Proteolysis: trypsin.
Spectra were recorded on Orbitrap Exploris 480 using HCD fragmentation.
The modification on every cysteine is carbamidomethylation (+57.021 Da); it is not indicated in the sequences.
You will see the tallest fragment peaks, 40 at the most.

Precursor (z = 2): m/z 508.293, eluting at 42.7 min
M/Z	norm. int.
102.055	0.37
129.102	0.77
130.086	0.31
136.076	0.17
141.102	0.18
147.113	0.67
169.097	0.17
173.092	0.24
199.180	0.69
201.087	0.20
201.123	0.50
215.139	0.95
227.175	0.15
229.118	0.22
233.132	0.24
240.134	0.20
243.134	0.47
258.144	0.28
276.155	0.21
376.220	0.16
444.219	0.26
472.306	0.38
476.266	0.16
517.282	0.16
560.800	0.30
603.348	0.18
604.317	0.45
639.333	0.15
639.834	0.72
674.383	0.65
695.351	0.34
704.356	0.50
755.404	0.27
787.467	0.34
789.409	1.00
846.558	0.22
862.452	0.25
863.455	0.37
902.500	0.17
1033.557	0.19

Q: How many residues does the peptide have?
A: 9 residues.

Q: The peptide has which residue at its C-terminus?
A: K, that is, lysine.

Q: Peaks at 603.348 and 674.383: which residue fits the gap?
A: With a residue mass of 71.037, alanine (A) matches the gap of 71.035.

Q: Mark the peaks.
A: 147.113 y1 +K; 376.220 y3 +TQ; 603.348 y5 +QV; 674.383 y6 +A; 787.467 y7 +I; 229.118 b2 +EV; 129.102 y1-H2O; 130.086 y1-NH3; 258.144 y2-NH3; 102.055 a1; 201.123 a2

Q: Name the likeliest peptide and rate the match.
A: EVIAQVTQK - 85%; alternatively LVEAINTQK - 10%
More than one sequence is compatible with the scan.

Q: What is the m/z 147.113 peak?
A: The peak at m/z 147.113 is y1: the last residue (K), charge 1+.

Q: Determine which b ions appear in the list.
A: b2.

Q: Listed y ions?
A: y1, y3, y5, y6 and y7.